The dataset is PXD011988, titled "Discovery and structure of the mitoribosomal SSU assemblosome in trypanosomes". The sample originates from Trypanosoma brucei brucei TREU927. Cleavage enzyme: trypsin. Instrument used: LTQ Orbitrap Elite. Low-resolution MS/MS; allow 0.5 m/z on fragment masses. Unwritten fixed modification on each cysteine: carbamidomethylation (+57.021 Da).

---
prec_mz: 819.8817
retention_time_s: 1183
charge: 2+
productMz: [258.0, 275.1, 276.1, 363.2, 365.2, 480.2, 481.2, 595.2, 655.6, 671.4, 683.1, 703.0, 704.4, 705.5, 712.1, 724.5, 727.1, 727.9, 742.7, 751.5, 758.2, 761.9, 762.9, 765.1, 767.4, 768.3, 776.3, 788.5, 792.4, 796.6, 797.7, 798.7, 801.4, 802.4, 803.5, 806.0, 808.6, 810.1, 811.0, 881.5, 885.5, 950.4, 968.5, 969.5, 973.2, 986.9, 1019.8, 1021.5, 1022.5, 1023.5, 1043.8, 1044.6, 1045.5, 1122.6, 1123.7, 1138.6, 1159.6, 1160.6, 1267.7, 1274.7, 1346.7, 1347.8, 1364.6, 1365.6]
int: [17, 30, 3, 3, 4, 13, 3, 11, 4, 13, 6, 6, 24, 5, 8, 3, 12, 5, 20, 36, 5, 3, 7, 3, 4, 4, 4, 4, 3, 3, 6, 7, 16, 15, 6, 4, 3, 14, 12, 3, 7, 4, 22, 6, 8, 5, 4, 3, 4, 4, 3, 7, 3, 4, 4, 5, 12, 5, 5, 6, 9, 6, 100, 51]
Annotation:
- b2-NH3, 258.0
- b2, 275.1
- y3, 365.2
- y4, 480.2
- y4 13C, 481.2
- y5, 595.2
- b6, 671.4
- y12++, 683.1
- y13++, 751.5
- y6, 758.2
- b8, 881.5
- y8-H2O, 950.4
- y8, 968.5
- y8 13C, 969.5
- b9, 1044.6
- b9 13C, 1045.5
- y10, 1138.6
- b10, 1159.6
- b10 13C, 1160.6
- y11, 1267.7
- b11, 1274.7
- y12-H2O, 1346.7
- y12-H2O 13C, 1347.8
- y12, 1364.6
- y12 13C, 1365.6
Peptide: HHPEGLPLYN[Deamidated]DMSK (confident)
Molecular formula: C72H107N19O23S
Mass error: -1.2 ppm
Matched intensity: 60%
Bonds covered: 9 of 13
Source protein: 50S ribosomal protein L13, putative (Tb04.5E12.380, Q580D5)
Measured neutral mass: 1637.749 Da